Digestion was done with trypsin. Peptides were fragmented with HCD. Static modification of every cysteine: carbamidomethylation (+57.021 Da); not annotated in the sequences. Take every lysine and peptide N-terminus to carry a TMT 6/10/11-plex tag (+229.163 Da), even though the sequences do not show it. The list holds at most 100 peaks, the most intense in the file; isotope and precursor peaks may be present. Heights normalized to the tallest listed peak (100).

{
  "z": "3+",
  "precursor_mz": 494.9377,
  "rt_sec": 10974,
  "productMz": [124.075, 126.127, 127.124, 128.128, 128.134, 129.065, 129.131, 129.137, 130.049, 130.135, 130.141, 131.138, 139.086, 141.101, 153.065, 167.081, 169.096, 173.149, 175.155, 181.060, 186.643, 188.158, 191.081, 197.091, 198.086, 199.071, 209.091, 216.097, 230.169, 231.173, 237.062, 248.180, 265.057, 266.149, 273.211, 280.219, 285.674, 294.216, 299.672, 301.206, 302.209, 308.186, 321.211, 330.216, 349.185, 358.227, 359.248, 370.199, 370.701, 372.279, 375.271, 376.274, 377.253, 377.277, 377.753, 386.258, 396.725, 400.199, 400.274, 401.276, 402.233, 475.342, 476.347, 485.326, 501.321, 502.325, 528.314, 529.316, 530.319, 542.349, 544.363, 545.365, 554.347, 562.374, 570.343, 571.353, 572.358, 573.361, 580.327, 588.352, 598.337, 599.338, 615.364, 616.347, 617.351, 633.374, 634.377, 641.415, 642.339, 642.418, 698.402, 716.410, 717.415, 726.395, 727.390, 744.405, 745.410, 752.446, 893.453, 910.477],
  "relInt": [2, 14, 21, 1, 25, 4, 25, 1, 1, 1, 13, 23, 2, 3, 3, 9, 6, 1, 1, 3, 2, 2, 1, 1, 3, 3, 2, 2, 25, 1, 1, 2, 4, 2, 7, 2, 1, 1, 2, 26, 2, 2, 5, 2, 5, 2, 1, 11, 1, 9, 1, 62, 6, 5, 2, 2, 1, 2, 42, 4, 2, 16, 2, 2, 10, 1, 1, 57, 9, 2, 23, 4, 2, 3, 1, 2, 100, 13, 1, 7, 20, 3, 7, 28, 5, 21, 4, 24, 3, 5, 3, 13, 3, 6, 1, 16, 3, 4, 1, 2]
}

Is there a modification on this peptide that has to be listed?
Yes, specifically phosphorylation on S7.

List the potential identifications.
1. AVESQPS(ph)VK	secure, 99%

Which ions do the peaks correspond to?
[(126.127, "tag reporter"), (127.124, "tag reporter"), (128.128, "tag reporter"), (128.134, "tag reporter"), (129.131, "tag reporter"), (129.137, "tag reporter"), (130.135, "tag reporter"), (130.141, "tag reporter"), (131.138, "tag reporter"), (198.086, "int(SQ-H2O)"), (216.097, "int(SQ)"), (230.169, "intact tag"), (231.173, "intact tag 13C"), (237.062, "int(PS(ph)-CO)"), (265.057, "int(PS(ph))"), (273.211, "a1"), (301.206, "b1"), (302.209, "b1 13C"), (321.211, "y4-H3PO4²⁺"), (359.248, "y1-NH3"), (370.199, "y4²⁺"), (370.701, "y4²⁺ 13C"), (372.279, "a2"), (376.274, "y1"), (377.277, "y1 13C"), (400.274, "b2"), (401.276, "b2 13C"), (475.342, "y2"), (476.347, "y2 13C"), (501.321, "a3"), (502.325, "a3 13C"), (529.316, "b3"), (530.319, "b3 13C"), (544.363, "y3-H3PO4"), (545.365, "y3-H3PO4 13C"), (588.352, "a4"), (598.337, "b4-H2O"), (599.338, "b4-H2O 13C"), (616.347, "b4"), (617.351, "b4 13C"), (641.415, "y4-H3PO4"), (642.339, "y3"), (642.418, "y4-H3PO4 13C"), (716.410, "a5"), (717.415, "a5 13C"), (726.395, "b5-H2O"), (744.405, "b5"), (745.410, "b5 13C"), (910.477, "b7-H3PO4")]

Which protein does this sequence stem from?
Uncharacterized protein (CHLRE_11g477100v5, A0A2K3D8F0), residues 536 to 544.

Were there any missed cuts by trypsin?
Zero.

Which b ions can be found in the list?
b1, b2, b3, b4 and b5.